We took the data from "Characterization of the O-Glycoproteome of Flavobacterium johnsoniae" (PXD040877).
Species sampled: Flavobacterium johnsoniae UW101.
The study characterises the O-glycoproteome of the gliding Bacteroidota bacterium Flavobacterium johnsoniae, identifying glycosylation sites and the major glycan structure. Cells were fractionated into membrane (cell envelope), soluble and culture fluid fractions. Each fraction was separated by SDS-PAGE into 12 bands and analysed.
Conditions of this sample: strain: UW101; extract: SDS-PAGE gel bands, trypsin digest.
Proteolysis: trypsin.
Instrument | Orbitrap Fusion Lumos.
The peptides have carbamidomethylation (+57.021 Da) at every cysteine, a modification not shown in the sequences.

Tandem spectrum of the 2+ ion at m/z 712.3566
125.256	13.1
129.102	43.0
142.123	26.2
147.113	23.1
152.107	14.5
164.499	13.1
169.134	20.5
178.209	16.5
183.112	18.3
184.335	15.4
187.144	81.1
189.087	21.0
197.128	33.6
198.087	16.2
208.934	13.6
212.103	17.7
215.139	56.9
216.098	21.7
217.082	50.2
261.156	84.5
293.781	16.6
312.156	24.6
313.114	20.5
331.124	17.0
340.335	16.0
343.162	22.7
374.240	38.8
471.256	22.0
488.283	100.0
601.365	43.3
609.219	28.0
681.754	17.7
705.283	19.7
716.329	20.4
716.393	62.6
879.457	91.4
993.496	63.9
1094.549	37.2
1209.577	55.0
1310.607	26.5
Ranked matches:
#1 LTDTNYDINIGGK [almost certain]
Modifications: none; Precursor error: -0.3 ppm; Explained intensity: 77%; Backbone bonds with an ion: 10 of 12; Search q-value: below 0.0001; From protein: Phenazine biosynthesis protein PhzF family (Fjoh_2247, A5FHN5); Protein positions: 264-276; Protein's organism: Flavobacterium johnsoniae; Neutral mass: 1422.699 Da
Fragment ions:
- 147.113: y1
- 261.156: y3
- 374.240: y4
- 488.283: y5
- 601.365: y6
- 716.393: y7
- 879.457: y8
- 993.496: y9
- 1094.549: y10
- 1209.577: y11
- 215.139: b2
- 129.102: y1-H2O
- 471.256: y5-NH3
- 197.128: b2-H2O
- 312.156: b3-H2O
- 187.144: a2
- 189.087: internal TD-CO
- 198.087: internal TN-H2O
- 216.098: internal TN
- 217.082: internal TD
- 313.114: internal DTN-H2O
- 331.124: internal DTN
- 343.162: internal DIN